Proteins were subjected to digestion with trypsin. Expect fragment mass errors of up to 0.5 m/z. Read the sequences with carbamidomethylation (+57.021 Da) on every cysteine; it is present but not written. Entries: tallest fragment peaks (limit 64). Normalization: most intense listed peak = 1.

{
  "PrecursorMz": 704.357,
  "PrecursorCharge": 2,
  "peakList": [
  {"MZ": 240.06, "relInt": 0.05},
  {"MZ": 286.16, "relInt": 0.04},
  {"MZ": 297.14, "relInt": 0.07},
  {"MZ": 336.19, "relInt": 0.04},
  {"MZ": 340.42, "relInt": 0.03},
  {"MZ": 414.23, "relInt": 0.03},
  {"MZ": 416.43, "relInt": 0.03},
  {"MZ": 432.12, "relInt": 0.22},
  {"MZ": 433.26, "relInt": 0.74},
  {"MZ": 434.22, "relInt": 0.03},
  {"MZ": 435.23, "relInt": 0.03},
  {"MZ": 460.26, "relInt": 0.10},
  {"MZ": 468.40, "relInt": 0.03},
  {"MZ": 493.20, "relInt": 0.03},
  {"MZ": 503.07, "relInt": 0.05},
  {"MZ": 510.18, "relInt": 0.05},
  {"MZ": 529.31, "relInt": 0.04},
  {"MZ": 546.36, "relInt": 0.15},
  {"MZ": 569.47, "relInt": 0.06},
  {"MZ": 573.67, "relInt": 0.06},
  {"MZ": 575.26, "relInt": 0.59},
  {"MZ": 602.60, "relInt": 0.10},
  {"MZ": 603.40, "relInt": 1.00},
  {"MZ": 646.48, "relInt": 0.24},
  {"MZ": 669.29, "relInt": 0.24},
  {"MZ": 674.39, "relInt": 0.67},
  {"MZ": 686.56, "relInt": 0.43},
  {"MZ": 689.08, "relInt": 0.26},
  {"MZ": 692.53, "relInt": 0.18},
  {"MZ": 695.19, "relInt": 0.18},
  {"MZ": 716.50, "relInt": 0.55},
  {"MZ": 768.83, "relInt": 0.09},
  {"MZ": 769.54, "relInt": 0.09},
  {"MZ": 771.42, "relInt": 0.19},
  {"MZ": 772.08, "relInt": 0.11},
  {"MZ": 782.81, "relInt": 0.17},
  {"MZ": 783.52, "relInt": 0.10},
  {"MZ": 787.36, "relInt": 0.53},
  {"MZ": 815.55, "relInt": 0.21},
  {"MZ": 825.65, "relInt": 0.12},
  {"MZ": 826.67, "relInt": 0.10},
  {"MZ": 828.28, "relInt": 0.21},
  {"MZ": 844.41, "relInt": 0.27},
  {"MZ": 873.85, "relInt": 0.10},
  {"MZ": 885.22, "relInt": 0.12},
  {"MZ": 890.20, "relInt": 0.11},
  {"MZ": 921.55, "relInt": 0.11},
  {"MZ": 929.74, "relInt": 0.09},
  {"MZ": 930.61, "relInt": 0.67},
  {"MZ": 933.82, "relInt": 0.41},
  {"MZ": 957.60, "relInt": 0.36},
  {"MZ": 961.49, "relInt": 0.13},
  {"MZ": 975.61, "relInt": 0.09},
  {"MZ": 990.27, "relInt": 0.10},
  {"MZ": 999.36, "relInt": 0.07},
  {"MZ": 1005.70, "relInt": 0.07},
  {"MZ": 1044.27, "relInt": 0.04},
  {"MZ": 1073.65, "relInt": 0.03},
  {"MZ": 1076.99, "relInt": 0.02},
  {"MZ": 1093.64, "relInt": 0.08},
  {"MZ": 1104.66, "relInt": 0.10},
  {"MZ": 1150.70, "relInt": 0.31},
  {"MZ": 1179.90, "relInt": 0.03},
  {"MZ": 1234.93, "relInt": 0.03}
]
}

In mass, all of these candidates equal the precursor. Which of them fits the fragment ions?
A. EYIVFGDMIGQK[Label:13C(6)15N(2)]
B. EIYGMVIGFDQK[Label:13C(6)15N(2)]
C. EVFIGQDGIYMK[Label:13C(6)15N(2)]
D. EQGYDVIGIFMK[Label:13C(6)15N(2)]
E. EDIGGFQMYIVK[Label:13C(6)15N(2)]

D fits best.

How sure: almost certain, 99%
Peaks accounted for: 240.06 b2-H2O, 286.16 y2, 297.14 b3-H2O, 433.26 y3, 434.22 y3 13C, 460.26 b4-H2O, 529.31 y4-NH3, 546.36 y4, 575.26 b5-H2O, 603.40 y5, 674.39 b6-H2O, 716.50 y6, 787.36 b7-H2O, 815.55 y7, 844.41 b8-H2O, 930.61 y8, 957.60 b9-H2O, 975.61 b9, 1093.64 y9, 1104.66 b10-H2O, 1150.70 y10